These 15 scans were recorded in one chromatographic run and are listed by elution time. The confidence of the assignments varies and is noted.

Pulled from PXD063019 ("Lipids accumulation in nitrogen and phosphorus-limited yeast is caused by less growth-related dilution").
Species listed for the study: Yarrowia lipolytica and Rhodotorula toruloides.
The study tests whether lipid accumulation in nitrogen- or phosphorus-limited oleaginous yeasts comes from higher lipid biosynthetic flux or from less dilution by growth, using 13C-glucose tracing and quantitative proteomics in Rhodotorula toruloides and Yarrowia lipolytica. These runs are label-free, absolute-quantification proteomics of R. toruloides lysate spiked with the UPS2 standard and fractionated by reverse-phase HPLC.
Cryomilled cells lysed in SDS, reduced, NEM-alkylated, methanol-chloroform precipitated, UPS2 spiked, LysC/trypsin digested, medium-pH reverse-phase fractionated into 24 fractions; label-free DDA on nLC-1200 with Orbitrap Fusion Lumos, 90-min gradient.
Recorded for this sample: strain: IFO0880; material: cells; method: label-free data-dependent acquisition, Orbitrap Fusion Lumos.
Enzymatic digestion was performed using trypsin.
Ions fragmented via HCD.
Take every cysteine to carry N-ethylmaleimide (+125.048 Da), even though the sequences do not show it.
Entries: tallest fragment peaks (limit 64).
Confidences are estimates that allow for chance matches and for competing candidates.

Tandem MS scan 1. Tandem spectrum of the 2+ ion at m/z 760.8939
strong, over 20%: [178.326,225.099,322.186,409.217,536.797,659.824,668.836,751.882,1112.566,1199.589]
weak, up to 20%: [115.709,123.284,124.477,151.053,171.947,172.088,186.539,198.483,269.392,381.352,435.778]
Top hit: ALHSPTSQSLQSHK
ID confidence: 0.60
Also possible: none of these 0.40
Measured neutral mass: 1519.773 Da
Explained peaks:
1112.566 y(10)
668.836 y(12)++
1199.589 y(11)
751.882 precursor-H2O++
409.217 b(4)
322.186 b(3)
225.099 internal HS
659.824 y(12)-H2O++

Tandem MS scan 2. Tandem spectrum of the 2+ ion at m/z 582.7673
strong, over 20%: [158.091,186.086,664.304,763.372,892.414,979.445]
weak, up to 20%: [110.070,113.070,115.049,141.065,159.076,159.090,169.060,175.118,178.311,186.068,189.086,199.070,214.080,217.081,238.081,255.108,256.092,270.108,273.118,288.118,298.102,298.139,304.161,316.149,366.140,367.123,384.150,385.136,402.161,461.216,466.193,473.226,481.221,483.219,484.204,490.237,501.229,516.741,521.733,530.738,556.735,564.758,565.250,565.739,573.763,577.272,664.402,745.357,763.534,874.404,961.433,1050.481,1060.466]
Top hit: NASEVSSWER
ID confidence: 0.99
Also possible: n/a
Chemical formula: C48H73N15O19
Theoretical neutral mass: 1163.5207 Da
Mass error: -0.6 ppm
Species: Rhodotorula toruloides
Measured neutral mass: 1163.520 Da
Explained peaks:
979.445 y(8)
664.304 y(5)
763.372 y(6)
158.091 a(2)
892.414 y(7)
186.086 b(2)
577.272 y(4)
573.763 precursor-H2O++
255.108 b(3)-H2O
384.150 b(4)-H2O
141.065 internal AS-H2O
402.161 b(4)
217.081 internal SE
175.118 y(1)
490.237 y(3)
961.433 y(8)-H2O
1050.481 y(9)
273.118 b(3)
874.404 y(7)-H2O
169.060 b(2)-NH3
481.221 y(8)-H2O++
501.229 b(5)
316.149 internal SEV
304.161 y(2)
270.108 internal ASE-H2O
385.136 b(4)-NH3
189.086 internal SE-CO
484.204 b(5)-NH3
256.092 b(3)-NH3
159.076 internal AS
199.070 internal SE-H2O
288.118 internal ASE
483.219 b(5)-H2O
298.139 internal SEV-H2O
516.741 y(9)-H2O++
745.357 y(6)-H2O
159.090 Imm-W

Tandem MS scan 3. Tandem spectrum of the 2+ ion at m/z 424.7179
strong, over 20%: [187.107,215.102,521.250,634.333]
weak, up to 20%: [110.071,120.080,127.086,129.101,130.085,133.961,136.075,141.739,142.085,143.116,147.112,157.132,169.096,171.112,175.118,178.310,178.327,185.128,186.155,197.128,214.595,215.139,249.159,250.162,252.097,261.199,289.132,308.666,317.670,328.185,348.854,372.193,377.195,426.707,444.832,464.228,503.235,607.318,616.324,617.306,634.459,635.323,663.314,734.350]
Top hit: DVLGSAMR
ID confidence: 0.98
Also possible: n/a
Chemical formula: C34H61N11O12S
Theoretical neutral mass: 847.4222 Da
Mass error: -1.1 ppm
Measured neutral mass: 847.421 Da
Explained peaks:
634.333 y(6)
187.107 a(2)
521.250 y(5)
215.102 b(2)
464.228 y(4)
175.118 y(1)
171.112 internal LG
377.195 y(3)
308.666 y(6)-H2O++
289.132 y(2)-NH3
317.670 y(6)++
503.235 y(5)-H2O
616.324 y(6)-H2O
617.306 y(6)-NH3
143.116 internal LG-CO
328.185 b(3)

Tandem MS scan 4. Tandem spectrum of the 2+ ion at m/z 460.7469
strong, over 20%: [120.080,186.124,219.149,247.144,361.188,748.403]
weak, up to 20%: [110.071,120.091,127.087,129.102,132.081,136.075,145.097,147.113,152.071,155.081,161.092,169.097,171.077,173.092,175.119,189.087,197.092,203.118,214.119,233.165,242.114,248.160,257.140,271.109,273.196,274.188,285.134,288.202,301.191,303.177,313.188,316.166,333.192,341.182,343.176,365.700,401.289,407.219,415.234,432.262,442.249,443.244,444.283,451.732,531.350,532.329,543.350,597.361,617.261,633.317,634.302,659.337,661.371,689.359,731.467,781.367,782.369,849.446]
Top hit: ATSEMLLR
ID confidence: 0.90
Also possible: n/a
Chemical formula: C38H69N11O13S
Theoretical neutral mass: 919.4797 Da
Mass error: -0.5 ppm
Measured neutral mass: 919.479 Da
Explained peaks:
748.403 y(6)
532.329 y(4)
175.119 y(1)
145.097 a(2)
661.371 y(5)
173.092 b(2)
365.700 y(6)-H2O++
401.289 y(3)
242.114 b(3)-H2O
155.081 b(2)-H2O
288.202 y(2)
849.446 y(7)

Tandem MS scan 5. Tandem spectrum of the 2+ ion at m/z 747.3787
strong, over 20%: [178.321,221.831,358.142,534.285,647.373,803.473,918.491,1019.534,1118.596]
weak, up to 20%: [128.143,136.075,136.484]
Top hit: EVM(+15.99)VTDGVIGTQTK
ID confidence: 0.90
Also possible: n/a
Chemical formula: C62H108N16O24S
Theoretical neutral mass: 1492.7443 Da
Mass error: -1.0 ppm
Measured neutral mass: 1492.743 Da
Explained peaks:
358.142 b(3)-H2O
1019.534 y(10)
918.491 y(9)
1118.596 y(11)
534.285 y(5)
803.473 y(8)
647.373 y(6)

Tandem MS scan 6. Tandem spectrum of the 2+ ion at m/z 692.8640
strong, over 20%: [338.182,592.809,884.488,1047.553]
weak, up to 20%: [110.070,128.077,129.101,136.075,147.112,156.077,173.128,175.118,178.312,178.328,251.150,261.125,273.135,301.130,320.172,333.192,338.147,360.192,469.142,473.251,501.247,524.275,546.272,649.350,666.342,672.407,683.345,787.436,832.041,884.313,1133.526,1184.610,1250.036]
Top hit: SIHYPDEVVVAR
ID confidence: 0.99
Also possible: n/a
Chemical formula: C62H97N17O19
Theoretical neutral mass: 1383.7147 Da
Mass error: -0.9 ppm
Measured neutral mass: 1383.713 Da
Explained peaks:
884.488 y(8)
338.182 b(3)
1047.553 y(9)
592.809 y(10)++
501.247 b(4)
301.130 internal HY
110.070 Imm-H
320.172 b(3)-H2O
473.251 a(4)
273.135 internal HY-CO
1184.610 y(10)
672.407 y(6)
524.275 y(9)++
251.150 internal IH
173.128 a(2)
787.436 y(7)
175.118 y(1)
649.350 y(11)++
136.075 Imm-Y
261.125 internal YP

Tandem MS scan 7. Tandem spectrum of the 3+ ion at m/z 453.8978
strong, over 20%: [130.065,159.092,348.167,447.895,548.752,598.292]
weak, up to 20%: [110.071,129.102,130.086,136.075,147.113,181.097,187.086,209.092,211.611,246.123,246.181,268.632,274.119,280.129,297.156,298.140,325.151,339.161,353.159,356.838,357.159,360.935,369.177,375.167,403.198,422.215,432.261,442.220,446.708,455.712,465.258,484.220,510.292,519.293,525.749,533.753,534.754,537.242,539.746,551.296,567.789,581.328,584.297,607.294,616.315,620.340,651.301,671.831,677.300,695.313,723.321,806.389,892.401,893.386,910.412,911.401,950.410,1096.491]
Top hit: QPGRDWTSWVK
ID confidence: 0.99
Also possible: n/a
Chemical formula: C62H90N18O17
Theoretical neutral mass: 1358.6731 Da
Mass error: -1.1 ppm
Measured neutral mass: 1358.672 Da
Explained peaks:
447.895 precursor-H2O+++
159.092 Imm-W
548.752 b(9)-H2O++
519.293 y(4)
620.340 y(5)
147.113 y(1)
537.242 b(5)-NH3
130.086 y(1)-NH3
129.102 y(1)-H2O
455.712 b(8)-H2O++
246.181 y(2)
274.119 internal SW
723.321 b(6)-NH3
422.215 b(4)-NH3
567.789 y(9)++
209.092 b(2)-NH3
432.261 y(3)
616.315 y(10)++
607.294 b(10)++
268.632 b(5)-H2O++
1096.491 b(9)-H2O
375.167 internal WTS
211.611 b(4)-NH3++
911.401 b(8)-NH3
246.123 internal SW-CO
910.412 b(8)-H2O

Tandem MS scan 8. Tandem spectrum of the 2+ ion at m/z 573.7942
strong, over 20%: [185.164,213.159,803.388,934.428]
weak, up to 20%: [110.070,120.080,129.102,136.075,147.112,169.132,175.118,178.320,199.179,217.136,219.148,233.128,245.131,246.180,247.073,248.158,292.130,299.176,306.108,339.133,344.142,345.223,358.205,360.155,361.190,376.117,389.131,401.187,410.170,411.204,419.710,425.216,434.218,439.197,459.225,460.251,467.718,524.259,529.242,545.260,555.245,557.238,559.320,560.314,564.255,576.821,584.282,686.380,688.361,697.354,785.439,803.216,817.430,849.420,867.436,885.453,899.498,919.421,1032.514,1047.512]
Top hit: VLMDEVDGLR
ID confidence: 0.99
Also possible: n/a
Chemical formula: C48H83N13O17S
Theoretical neutral mass: 1145.5751 Da
Mass error: -1.1 ppm
Measured neutral mass: 1145.574 Da
Explained peaks:
934.428 y(8)
185.164 a(2)
803.388 y(7)
213.159 b(2)
688.361 y(6)
1047.512 y(9)
559.320 y(5)
345.223 y(3)
460.251 y(4)
467.718 y(8)++
217.136 internal LM-CO
175.118 y(1)
247.073 internal MD
524.259 y(9)++
459.225 b(4)
245.131 internal LM
360.155 internal LMD
376.117 internal MDE
344.142 internal DEV

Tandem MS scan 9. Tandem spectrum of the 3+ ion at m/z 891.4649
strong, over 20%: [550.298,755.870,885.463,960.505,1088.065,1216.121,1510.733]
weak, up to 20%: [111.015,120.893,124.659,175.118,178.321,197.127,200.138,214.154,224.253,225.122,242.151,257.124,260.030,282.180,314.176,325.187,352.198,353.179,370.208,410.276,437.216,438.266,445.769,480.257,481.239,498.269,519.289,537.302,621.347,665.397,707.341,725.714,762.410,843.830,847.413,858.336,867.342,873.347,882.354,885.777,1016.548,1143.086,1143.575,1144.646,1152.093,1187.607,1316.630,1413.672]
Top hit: QLGAQPSAPLAKPPPSSNGICTGSLR
ID confidence: 0.90
Also possible: n/a
Chemical formula: C115H190N34O37S
Theoretical neutral mass: 2671.3752 Da
Mass error: -0.9 ppm
Species: Rhodotorula toruloides
Measured neutral mass: 2671.373 Da
Explained peaks:
1088.065 y(21)++
1510.733 y(14)
755.870 y(14)++
885.463 precursor-H2O+++
1216.121 y(24)++
960.505 y(18)++
707.341 y(13)++
1413.672 y(13)
214.154 a(2)
370.208 b(4)
480.257 b(5)-H2O
537.302 internal PSAPLA
1316.630 y(12)
353.179 b(4)-NH3
410.276 internal PLAK
1143.575 y(22)-NH3++
1152.093 y(22)++
481.239 b(5)-NH3
762.410 b(16)-NH3++
1144.646 b(12)-H2O
498.269 b(5)
282.180 internal APL
1187.607 y(23)++
621.347 b(13)-H2O++
200.138 internal AK
175.118 y(1)
352.198 b(4)-H2O
1016.548 b(11)-H2O
242.151 b(2)
1143.086 y(22)-H2O++
257.124 internal GAQ
225.122 b(2)-NH3

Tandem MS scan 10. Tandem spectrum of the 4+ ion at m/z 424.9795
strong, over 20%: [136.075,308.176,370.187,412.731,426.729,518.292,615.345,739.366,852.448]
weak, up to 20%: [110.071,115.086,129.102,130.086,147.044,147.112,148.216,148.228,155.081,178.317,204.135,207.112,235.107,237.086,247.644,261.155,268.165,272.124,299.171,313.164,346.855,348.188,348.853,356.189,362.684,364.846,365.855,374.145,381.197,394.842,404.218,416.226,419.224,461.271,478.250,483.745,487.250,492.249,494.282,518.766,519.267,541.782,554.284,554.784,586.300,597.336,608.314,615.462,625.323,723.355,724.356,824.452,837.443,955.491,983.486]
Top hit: RSHLMNLMVPGLSGGK
ID confidence: 0.99
Also possible: n/a
Chemical formula: C72H125N23O20S2
Theoretical neutral mass: 1695.8913 Da
Mass error: -1.4 ppm
Measured neutral mass: 1695.889 Da
Explained peaks:
370.187 b(6)++
426.729 b(7)++
615.345 y(7)
308.176 y(7)++
739.366 b(6)
518.292 y(6)
852.448 b(7)
348.188 y(4)
983.486 b(8)
492.249 b(8)++
261.155 y(3)
155.081 internal PG
824.452 a(7)
110.071 Imm-H
625.323 b(5)
461.271 y(5)
313.164 b(5)++
597.336 y(7)-H2O
129.102 y(1)-H2O
494.282 b(4)
381.197 b(3)
147.112 y(1)
204.135 y(2)
955.491 a(8)
541.782 b(9)++
247.644 b(4)++
268.165 internal PGL
299.171 y(7)-H2O++
130.086 y(1)-NH3

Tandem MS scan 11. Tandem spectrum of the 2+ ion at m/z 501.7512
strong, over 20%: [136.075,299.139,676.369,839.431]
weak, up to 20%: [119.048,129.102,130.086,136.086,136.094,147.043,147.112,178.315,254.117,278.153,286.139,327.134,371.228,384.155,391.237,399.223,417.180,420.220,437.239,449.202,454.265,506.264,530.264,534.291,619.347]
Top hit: YYGLDLMK
ID confidence: 0.99
Also possible: n/a
Chemical formula: C47H71N9O13S
Theoretical neutral mass: 1001.4892 Da
Mass error: -1.4 ppm
Measured neutral mass: 1001.488 Da
Explained peaks:
676.369 y(6)
136.075 Imm-Y
299.139 a(2)
839.431 y(7)
327.134 b(2)
278.153 y(2)
391.237 y(3)
399.223 internal GLDL
286.139 internal GLD
506.264 y(4)
619.347 y(5)
147.112 y(1)
384.155 b(3)
420.220 y(7)++
449.202 internal YGLD
129.102 y(1)-H2O
130.086 y(1)-NH3

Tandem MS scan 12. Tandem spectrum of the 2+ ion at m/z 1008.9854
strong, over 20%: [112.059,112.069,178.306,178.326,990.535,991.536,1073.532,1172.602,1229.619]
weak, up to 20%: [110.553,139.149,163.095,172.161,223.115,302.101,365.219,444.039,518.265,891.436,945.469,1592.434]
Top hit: EMLDEGLGVGAANLEGSQAR
ID confidence: 0.85
Also possible: EMIDEGLGVGAANLEGSQAR 0.05
Mass alone cannot separate the I and L versions.
Chemical formula: C82H137N25O32S
Theoretical neutral mass: 2015.9582 Da
Mass error: -1.0 ppm
Measured neutral mass: 2015.956 Da
Explained peaks for the first candidate:
1073.532 y(11)
1229.619 y(13)
1172.602 y(12)
945.469 y(9)
518.265 y(5)

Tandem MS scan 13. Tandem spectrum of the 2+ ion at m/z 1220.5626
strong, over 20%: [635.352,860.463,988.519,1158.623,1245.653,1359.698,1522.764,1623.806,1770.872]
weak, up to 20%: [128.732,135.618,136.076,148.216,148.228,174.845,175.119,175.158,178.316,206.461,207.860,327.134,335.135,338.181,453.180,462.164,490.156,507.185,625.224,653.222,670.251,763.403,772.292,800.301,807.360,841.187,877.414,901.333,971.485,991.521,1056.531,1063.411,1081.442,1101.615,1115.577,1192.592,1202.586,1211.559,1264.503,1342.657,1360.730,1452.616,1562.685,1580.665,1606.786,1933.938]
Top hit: GDGNYYFTYNSGLQPQPSIYR
ID confidence: 0.99
Also possible: n/a
Chemical formula: C111H154N28O35
Theoretical neutral mass: 2439.1131 Da
Mass error: -1.0 ppm
Measured neutral mass: 2439.111 Da
Explained peaks:
860.463 y(7)
635.352 y(5)
1359.698 y(12)
1623.806 y(14)
1245.653 y(11)
1770.872 y(15)
1158.623 y(10)
988.519 y(8)
1522.764 y(13)
1933.938 y(16)
1211.559 precursor-H2O++
670.251 b(6)
653.222 b(6)-NH3
338.181 y(2)
490.156 b(5)-NH3
971.485 y(8)-NH3
507.185 b(5)
1580.665 b(14)
175.119 y(1)
800.301 b(7)-NH3
1101.615 y(9)
1452.616 b(13)
1342.657 y(12)-NH3
901.333 b(8)-NH3
335.135 internal GNY
1264.503 b(11)-H2O
1081.442 b(9)
1606.786 y(14)-NH3
1063.411 b(9)-H2O
763.403 y(6)
877.414 y(15)-NH3++
136.076 Imm-Y
327.134 internal YY

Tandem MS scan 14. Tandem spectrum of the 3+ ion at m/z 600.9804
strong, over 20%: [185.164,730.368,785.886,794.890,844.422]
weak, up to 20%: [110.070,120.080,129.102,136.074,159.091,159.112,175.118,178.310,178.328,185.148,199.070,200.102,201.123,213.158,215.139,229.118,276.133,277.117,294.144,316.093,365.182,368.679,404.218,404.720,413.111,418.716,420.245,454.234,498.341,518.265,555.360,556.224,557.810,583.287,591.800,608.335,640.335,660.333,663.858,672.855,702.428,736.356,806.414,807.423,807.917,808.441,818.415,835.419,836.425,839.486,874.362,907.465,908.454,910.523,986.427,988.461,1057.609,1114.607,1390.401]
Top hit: IVEDETGFAHFGPLIR
ID confidence: 0.99
Also possible: n/a
Chemical formula: C83H125N21O24
Theoretical neutral mass: 1799.9206 Da
Mass error: -0.7 ppm
Species: Rhodotorula toruloides
Measured neutral mass: 1799.919 Da
Explained peaks:
794.890 y(14)++
185.164 a(2)
844.422 y(15)++
785.886 y(14)-H2O++
730.368 y(13)++
213.158 b(2)
839.486 y(7)
608.335 y(11)++
555.360 y(5)
702.428 y(6)
835.419 y(15)-H2O++
120.080 Imm-F
910.523 y(8)
672.855 y(12)++
276.133 internal GFA
175.118 y(1)
1114.607 y(10)
557.810 y(10)++
201.123 internal VE-CO
110.070 Imm-H
498.341 y(4)
420.245 y(7)++
229.118 internal VE

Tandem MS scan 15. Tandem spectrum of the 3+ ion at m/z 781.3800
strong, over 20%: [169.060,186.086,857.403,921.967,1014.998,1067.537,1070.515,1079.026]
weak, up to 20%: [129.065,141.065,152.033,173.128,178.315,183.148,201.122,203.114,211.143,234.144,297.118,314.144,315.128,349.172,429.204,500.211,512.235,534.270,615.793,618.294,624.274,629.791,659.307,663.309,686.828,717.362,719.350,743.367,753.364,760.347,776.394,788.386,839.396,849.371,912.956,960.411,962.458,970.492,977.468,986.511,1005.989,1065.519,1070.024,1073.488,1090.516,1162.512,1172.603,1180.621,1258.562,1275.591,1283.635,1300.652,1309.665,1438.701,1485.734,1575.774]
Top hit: GQQGEPGLHEEIPIPTFYDSK
ID confidence: 0.99
Also possible: n/a
Chemical formula: C105H156N26O35
Theoretical neutral mass: 2341.1226 Da
Mass error: -1.9 ppm
Measured neutral mass: 2341.118 Da
Explained peaks:
857.403 y(7)
921.967 y(16)++
1067.537 y(9)
1014.998 y(18)++
1070.515 y(19)-NH3++
186.086 b(2)
1079.026 y(19)++
169.060 b(2)-NH3
429.204 y(7)++
1070.024 y(19)-H2O++
1275.591 b(12)
234.144 y(2)
183.148 internal IP-CO
686.828 b(13)++
297.118 b(3)-NH3
659.307 y(5)
534.270 y(9)++
1180.621 y(10)
663.309 internal PGLHEE
977.468 y(17)-H2O++
1438.701 y(12)
1162.512 b(11)
760.347 y(6)
788.386 y(13)++
314.144 b(3)
743.367 b(14)++
512.235 y(4)
315.128 internal QGE
1309.665 y(11)
211.143 internal IP
1575.774 y(13)
349.172 y(3)
629.791 b(12)-NH3++
912.956 y(16)-H2O++
1258.562 b(12)-NH3
1485.734 b(14)
970.492 y(8)
1005.989 y(18)-H2O++
500.211 b(5)
839.396 y(7)-H2O